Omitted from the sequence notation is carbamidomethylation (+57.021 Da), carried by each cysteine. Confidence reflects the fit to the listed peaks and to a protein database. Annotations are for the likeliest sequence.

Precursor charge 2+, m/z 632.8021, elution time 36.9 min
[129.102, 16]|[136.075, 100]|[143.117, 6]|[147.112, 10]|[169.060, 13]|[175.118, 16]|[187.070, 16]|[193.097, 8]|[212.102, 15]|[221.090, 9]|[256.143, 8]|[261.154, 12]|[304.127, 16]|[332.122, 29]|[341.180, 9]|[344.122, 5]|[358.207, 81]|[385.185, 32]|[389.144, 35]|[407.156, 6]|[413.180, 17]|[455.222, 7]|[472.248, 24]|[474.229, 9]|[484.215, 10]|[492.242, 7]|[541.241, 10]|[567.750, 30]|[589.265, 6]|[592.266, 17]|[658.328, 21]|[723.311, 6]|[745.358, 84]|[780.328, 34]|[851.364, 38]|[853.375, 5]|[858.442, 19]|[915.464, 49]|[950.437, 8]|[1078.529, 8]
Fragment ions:
* 147.11 = y1
* 261.15 = y2
* 358.21 = y3
* 472.25 = y4
* 658.33 = y5
* 745.36 = y6
* 858.44 = y7
* 915.46 = y8
* 1078.53 = y9
* 187.07 = b2
* 407.16 = b4
* 129.10 = y1-18
* 341.18 = y3-17
* 455.22 = y4-17
* 169.06 = b2-18
* 332.12 = b3-18
* 389.14 = b4-18
* 193.10 = int(GY-28)
* 212.10 = int(NP)
* 221.09 = int(GY)
* 136.08 = imm. Y
Best candidate: EGYGLSWNPNK (99%)
Modified residues: none
Elemental formula: C57H81N15O18
Mass error: +1.0 ppm
Explained intensity: 67%
Cleavages seen: 9 of 10
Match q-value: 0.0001
Taxon: Caenorhabditis elegans
Observed mass: 1263.590 Da
Stretches of unproven order: E1-G2

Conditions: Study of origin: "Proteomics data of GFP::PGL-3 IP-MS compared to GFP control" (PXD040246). Biological source: Caenorhabditis elegans. Experimental condition: material: embryos; treatment: heat stress (26 °C); extract: GFP-Trap immunoprecipitation. For digestion, trypsin was used. Instrument: Orbitrap Exploris 480, HCD.